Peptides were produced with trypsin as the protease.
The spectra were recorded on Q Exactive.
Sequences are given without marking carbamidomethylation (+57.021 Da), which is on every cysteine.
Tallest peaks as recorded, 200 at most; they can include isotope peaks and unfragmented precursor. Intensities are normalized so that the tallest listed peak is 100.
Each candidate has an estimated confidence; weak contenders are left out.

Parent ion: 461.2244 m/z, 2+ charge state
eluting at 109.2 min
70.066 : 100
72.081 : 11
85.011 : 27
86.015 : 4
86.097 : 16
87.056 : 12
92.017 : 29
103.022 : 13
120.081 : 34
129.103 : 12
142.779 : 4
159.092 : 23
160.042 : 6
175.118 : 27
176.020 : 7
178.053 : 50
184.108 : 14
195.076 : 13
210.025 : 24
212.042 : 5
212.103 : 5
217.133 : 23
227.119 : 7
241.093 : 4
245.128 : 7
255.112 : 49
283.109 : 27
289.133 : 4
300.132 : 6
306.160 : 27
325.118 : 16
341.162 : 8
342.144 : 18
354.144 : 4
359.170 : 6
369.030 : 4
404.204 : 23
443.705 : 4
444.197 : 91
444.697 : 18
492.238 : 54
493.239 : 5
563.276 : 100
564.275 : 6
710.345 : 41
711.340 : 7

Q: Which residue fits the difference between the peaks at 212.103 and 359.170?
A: The peaks are 147.067 apart, matching phenylalanine (F) with residue mass 147.068.

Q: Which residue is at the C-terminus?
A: Arginine, written R.

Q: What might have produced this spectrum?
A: NPFAWMR, 0.99

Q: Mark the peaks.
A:
* 70.07 = P immonium
* 87.06 = a_1
* 120.08 = F immonium
* 159.09 = W immonium
* 175.12 = y_1
* 184.11 = a_2
* 195.08 = b_2-NH3
* 212.10 = b_2
* 217.13 = int. PF-CO
* 245.13 = int. PF
* 289.13 = y_2-NH3
* 306.16 = y_2
* 341.16 = b_3-H2O
* 342.14 = b_3-NH3
* 359.17 = b_3
* 404.20 = y_6^2
* 492.24 = y_3
* 493.24 = y_3 isotope
* 563.28 = y_4
* 564.28 = y_4 isotope
* 710.35 = y_5

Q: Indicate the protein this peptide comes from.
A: Hyperosmolality-gated Ca2+ permeable channel 3.1 (OSCA3.1, Q9C8G5), residues 57 to 63.

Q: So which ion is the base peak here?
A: The ion observed at m/z 563.276 is y_4. It represents the last 4 residues (AWMR), charge 1+.

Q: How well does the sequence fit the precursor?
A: Calc. m/z 461.2236, error +1.7 ppm.

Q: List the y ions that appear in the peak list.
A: y1, y2, y3, y4, y5 and y6.